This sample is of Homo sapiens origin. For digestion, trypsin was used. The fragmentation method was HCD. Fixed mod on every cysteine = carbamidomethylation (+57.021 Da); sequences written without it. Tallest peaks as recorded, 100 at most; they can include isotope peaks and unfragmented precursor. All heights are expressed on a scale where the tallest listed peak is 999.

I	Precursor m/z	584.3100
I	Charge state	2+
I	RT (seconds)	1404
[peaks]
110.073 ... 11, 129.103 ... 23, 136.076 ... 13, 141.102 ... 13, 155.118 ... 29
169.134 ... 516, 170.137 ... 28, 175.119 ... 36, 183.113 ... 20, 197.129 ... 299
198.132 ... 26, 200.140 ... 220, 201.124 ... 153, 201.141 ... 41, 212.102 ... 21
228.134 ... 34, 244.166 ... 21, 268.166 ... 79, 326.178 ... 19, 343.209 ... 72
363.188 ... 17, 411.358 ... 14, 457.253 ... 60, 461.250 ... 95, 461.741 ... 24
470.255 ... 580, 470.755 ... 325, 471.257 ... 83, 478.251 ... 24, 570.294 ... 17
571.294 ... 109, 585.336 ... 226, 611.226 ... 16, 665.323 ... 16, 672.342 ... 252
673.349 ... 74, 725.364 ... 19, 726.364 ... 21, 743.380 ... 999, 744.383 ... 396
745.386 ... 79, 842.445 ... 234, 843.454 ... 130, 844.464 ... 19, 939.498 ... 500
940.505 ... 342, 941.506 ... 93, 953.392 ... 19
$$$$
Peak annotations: y1 175.119, y3 343.209, y4 457.253, y5 571.294, y6 672.342, y7 743.380, y8 842.445, y9 939.498, y9++ 470.255, y7-H2O 725.364, y7-H2O++ 363.188, y9-H2O++ 461.250, y9-NH3++ 461.741, a2 201.124, int(PV-CO) 169.134, int(PV) 197.129, int(NP) 212.102, int(PVA) 268.166, int(PV-CO) isotope 170.137, int(PV) isotope 198.132, y9++ isotope 470.755, y9++ 2nd isotope 471.257, y6 isotope 673.349, y7 isotope 744.383, y7 2nd isotope 745.386, y8 isotope 843.454, y8 2nd isotope 844.464, y9 isotope 940.505, y9 2nd isotope 941.506
Peptide call: N(deam)IPVATNNPAR - probable or NIPVATNNPAR picked at isotope +1 - unlikely
A deamidated peptide is hard to tell from a heavier isotope of the unmodified one.
Modified residues: deamidation on N1 | Elemental formula: C49H82N16O17 | Calculated monoisotopic mass: 1166.6044 Da | Error: +0.9 ppm | Protein: Sialic acid-binding Ig-like lectin 12 (SIGLEC12, Q96PQ1) | Species: Homo sapiens | Residues whose order the peaks leave open: N1-I2, P9-A10